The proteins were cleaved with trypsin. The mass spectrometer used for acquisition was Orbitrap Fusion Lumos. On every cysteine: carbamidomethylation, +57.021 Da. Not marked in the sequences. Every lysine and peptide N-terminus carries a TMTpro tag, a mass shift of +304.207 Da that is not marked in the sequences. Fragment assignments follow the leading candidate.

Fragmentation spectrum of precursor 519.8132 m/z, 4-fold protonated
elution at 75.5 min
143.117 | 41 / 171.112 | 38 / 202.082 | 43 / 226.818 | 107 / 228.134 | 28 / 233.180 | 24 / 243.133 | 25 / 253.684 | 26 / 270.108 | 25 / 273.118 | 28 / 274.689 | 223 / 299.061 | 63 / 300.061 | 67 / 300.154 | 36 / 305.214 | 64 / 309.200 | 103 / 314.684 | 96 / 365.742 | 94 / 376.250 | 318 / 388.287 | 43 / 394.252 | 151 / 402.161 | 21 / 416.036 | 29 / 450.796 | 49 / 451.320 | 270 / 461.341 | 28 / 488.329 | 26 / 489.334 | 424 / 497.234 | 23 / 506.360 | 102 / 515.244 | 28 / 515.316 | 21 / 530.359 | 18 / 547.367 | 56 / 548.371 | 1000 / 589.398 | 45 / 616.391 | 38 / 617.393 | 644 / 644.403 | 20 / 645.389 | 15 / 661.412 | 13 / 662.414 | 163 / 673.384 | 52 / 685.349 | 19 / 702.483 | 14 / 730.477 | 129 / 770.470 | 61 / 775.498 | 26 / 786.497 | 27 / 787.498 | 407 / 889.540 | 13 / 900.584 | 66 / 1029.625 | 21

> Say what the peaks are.
- 451.320: y1
- 548.371: y2
- 274.689: y2++
- 662.414: y3
- 775.498: y4
- 889.540: y5
- 376.250: b1
- 489.334: b2
- 617.393: b3
- 730.477: b4
- 787.498: b5
- 900.584: b6
- 1029.625: b7
- 530.359: y2-H2O
- 644.403: y3-H2O
- 645.389: y3-NH3
- 770.470: b5-NH3
- 461.341: a2
- 589.398: a3
- 702.483: a4
- 143.117: int LG-CO
- 171.112: int LG
- 202.082: int SN
- 228.134: int NI
- 243.133: int IE
- 273.118: int ASN
- 300.154: int GIE
- 402.161: int EASN
- 305.214: cleaved tag

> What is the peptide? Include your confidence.
ALQLGIEASNINPK
How sure: 0.99

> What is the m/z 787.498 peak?
Ion b5 is the peak at m/z 787.498: the first 5 residues (ALQLG), charge 1+.

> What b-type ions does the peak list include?
b1, b2, b3, b4, b5, b6 and b7.

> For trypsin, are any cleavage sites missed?
Zero missed sites.

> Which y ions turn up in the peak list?
y1, y2, y3, y4 and y5.